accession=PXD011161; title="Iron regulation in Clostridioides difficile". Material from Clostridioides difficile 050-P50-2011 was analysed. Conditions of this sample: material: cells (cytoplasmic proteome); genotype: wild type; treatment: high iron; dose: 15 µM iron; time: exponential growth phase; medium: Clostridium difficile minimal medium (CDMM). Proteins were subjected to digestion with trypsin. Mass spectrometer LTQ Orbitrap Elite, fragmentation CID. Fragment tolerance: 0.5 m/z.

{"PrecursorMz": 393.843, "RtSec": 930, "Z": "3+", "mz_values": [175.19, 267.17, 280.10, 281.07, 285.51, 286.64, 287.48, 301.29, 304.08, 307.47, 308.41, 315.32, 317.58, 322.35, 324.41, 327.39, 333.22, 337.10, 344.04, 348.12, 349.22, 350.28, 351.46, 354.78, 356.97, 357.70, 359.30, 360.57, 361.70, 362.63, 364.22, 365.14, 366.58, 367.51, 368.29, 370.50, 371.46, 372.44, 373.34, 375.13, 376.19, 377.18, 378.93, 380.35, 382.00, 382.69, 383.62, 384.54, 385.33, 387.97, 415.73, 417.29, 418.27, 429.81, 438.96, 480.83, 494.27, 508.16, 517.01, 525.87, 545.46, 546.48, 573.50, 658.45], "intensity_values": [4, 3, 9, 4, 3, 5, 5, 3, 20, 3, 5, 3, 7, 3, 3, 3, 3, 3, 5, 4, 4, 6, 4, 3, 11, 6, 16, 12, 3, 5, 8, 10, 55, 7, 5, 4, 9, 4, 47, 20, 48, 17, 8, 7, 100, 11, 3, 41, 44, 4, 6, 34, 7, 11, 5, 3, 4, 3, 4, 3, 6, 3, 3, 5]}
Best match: M[Oxidation]HTM[Oxidation]TEIER - very strong
Chemical formula: C46H78N14O18S2
Matched intensity: 31%
Bond coverage: 3 of 8
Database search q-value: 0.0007
From protein: Leucine--tRNA ligase (leuS, Q182K8)
Taxon: Clostridioides difficile
Measured neutral mass: 1178.507 Da
Residues whose order the peaks leave open: M1-E6
Assignments: y1 at 175.19 | y2 at 304.08 | b6-H2O(2+) at 373.34 | b6(2+) at 382.00 | y3 at 417.29 | y3 iso1 at 418.27 | b7-H2O(2+) at 429.81